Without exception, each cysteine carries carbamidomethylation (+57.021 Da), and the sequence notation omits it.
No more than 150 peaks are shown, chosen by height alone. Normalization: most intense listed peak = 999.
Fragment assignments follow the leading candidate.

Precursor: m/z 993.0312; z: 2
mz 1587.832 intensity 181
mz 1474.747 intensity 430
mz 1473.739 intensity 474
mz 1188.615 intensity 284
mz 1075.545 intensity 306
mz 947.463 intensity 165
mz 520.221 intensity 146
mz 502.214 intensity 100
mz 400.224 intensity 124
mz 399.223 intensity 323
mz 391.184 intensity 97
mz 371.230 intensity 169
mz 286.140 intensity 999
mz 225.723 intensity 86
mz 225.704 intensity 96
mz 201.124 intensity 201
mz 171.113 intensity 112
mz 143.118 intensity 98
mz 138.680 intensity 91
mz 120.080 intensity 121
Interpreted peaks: b3 at 286.14, y13 at 1473.74, y13 M+1 at 1474.75, b4 at 399.22, y9 at 1075.55, y10 at 1188.62, SL internal at 201.12, a4 at 371.23, y8 at 947.46, y4 at 520.22, b4 M+1 at 400.22, b2 at 171.11, y4-18 at 502.21, a2 at 143.12, y3 at 391.18
ID: AVDILGDILQNSLLEEDK (90%)
Formula: C86H145N21O32; Calculated mass: 1984.0365 Da; Error: +5.7 ppm; Backbone bonds with an ion: 9 of 17; Protein match: mitochondrial processing peptidase (A0A3Q7GGP4); Residues: 216-233; Species: Solanum lycopersicum; Neutral mass: 1984.048 Da; Residues whose order the peaks leave open: A1-V2, G6-I8, N11-L14, E16-K18

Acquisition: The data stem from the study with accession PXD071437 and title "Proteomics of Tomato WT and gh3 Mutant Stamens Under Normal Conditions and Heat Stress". Sample source (organism): Solanum lycopersicum. Experimental condition: strain: Micro-Tom; material: stamens from 10 mm floral buds. Digestion was done with trypsin. The mass spectrometer used for acquisition was Q Exactive.